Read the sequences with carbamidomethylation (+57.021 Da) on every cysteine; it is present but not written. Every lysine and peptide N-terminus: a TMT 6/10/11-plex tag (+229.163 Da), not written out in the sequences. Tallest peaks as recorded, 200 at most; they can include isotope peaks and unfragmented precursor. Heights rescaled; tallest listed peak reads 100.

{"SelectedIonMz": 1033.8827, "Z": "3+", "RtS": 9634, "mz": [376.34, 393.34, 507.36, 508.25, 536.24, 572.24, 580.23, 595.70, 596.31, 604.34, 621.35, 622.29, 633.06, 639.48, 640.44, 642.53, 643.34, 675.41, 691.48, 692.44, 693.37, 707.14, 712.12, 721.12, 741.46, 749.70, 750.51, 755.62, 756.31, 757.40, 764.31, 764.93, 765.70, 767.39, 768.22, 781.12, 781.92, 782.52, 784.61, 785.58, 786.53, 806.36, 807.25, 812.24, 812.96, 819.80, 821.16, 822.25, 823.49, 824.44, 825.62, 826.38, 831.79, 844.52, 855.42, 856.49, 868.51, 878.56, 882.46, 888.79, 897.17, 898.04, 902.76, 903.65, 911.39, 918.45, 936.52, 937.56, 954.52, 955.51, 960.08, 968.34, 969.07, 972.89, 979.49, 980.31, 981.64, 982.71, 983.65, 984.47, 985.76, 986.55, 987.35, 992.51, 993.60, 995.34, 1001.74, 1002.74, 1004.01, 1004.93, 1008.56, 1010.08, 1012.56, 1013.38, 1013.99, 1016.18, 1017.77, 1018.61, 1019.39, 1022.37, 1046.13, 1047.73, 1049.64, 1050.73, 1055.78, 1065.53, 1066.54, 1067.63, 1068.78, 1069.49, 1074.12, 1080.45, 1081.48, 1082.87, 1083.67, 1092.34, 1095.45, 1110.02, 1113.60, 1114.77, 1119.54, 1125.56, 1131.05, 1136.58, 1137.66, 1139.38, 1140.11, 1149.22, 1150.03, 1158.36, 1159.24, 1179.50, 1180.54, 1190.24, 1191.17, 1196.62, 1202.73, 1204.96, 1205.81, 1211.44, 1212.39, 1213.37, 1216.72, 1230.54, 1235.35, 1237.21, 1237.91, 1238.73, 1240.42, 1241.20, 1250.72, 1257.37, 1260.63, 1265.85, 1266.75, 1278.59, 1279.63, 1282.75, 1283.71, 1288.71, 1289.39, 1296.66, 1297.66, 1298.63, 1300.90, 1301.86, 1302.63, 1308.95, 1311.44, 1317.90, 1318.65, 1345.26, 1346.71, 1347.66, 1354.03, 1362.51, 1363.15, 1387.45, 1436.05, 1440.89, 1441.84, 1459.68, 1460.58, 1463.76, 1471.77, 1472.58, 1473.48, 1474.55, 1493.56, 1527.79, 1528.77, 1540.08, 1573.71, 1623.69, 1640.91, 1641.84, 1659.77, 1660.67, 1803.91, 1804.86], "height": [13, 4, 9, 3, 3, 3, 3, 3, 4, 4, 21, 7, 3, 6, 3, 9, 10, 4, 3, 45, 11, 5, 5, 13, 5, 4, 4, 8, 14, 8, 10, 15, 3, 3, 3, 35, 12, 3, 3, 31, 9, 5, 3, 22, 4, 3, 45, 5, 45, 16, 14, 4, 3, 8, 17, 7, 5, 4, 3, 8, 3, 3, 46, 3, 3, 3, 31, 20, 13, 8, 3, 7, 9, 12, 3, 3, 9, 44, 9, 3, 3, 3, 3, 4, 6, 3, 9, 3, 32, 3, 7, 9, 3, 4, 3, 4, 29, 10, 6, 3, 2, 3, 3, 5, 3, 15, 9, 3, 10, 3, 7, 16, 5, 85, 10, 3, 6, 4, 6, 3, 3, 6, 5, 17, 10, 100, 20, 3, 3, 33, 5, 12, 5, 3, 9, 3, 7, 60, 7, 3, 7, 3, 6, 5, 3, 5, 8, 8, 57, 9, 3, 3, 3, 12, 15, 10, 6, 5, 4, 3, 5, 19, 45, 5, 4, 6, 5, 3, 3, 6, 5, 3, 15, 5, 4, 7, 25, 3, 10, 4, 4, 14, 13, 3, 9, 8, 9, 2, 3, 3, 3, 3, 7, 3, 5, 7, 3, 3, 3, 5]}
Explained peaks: 376.34 (y1), 507.36 (y2), 508.25 (y2 M+1), 621.35 (y3), 622.29 (y3 M+1), 692.44 (y4), 693.37 (y4 M+1), 721.12 (b9²⁺), 755.62 (b10-H2O²⁺), 764.93 (b10²⁺), 785.58 (b3), 786.53 (b3 M+1), 812.24 (b11-H2O²⁺), 821.16 (b11²⁺), 823.49 (y5), 824.44 (y5 M+1), 902.76 (b12²⁺), 936.52 (y6), 937.56 (y6 M+1), 982.71 (b13²⁺), 1065.53 (y7), 1066.54 (y7 M+1), 1082.87 (b15²⁺), 1136.58 (y8), 1137.66 (y8 M+1), 1139.38 (b16²⁺), 1158.36 (y18²⁺), 1204.96 (b17²⁺), 1240.42 (b18²⁺), 1278.59 (y9-H2O), 1296.66 (y9), 1297.66 (b19²⁺), 1363.15 (b20²⁺), 1440.89 (b9), 1459.68 (y10), 1460.58 (y10 M+1), 1527.79 (b10), 1640.91 (b11), 1659.77 (y12), 1660.67 (y12 M+1)
Shortlist:
- PTKPPPNSYSLYCAELMANMK	very high, 99%
Mods: only the fixed ones; Formula: C130[13C]12H226N29[15N]3O38S3; Theoretical neutral mass: 3098.6212 Da; Bonds covered: 13 of 20; Protein: Nucleolar transcription factor 1 (UBTF, P17480); Location: 297-317; Species: Homo sapiens; Observed mass: 3098.626 Da

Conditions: The sample was obtained from Homo sapiens. The sample: run type: fraction series; strain: Jurkat; material: cells; health: T-cell acute lymphoblastic leukemia cell line; time: 4 hours; tmt channels: vehicle (DMSO) x3, ALV1 1 µM, ALV2 1 µM; fraction: 3. Digestion: trypsin. Mass spectrometer: Orbitrap Fusion Lumos. Fragmentation method: CID. Low-resolution MS/MS; allow 0.5 m/z on fragment masses.